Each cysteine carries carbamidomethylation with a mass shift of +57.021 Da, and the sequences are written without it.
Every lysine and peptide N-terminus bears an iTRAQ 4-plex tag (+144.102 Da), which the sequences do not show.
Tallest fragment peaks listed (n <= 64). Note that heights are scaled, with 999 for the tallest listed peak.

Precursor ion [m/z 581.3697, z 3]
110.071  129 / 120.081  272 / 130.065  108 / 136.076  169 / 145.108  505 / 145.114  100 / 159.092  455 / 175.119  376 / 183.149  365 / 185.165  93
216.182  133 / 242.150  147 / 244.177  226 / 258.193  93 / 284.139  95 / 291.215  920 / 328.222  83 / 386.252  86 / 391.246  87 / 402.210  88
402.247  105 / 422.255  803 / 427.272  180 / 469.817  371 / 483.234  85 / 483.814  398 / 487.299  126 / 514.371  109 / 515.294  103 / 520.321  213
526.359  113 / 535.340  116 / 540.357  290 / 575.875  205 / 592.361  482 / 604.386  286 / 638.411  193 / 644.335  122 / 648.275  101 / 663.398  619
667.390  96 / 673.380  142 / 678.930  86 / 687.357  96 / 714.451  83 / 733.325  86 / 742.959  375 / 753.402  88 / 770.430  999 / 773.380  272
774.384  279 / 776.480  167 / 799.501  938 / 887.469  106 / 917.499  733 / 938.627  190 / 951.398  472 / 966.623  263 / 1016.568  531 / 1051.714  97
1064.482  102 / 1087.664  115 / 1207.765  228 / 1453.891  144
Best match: LQLRPTLIAGIMK [near certain]
Elemental formula: C74[13C]6H144N20[15N]2O18S; Precursor mass error: -1.1 ppm; Share of listed intensity explained: 43%; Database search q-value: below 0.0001; Protein: Glutathione S-transferase kappa 1 (Gstk1, Q9DCM2); Position in protein: 37-49; Precursor neutral mass: 1741.087 Da; Order not shown by the fragments: L3-R4, P5-T6
Explained peaks: 145.108 [cleaved tag]; 242.150 [int IAG]; 258.193 [b1]; 291.215 [y1]; 328.222 [b4^2+]; 386.252 [b2]; 422.255 [y2]; 427.272 [b6^2+]; 483.814 [b7^2+]; 487.299 [y8-NH3^2+]; 535.340 [y3]; 540.357 [b8^2+]; 575.875 [b9^2+]; 592.361 [y4]; 604.386 [b10^2+]; 638.411 [b4-NH3]; 663.398 [y5]; 678.930 [y11^2+]; 742.959 [y12^2+]; 776.480 [y6]; 938.627 [a7]; 966.623 [b7]; 1087.664 [y9]; 1207.765 [b10]

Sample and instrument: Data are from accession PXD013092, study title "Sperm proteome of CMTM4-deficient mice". The sample was prepared from Mus musculus. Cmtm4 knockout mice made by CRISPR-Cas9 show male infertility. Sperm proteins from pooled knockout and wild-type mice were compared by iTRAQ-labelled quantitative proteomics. Experimental condition: material: sperm; itraq mix: Cmtm4 knockout and wild type. The peptides result from digestion with trypsin. MS instrument: Q Exactive.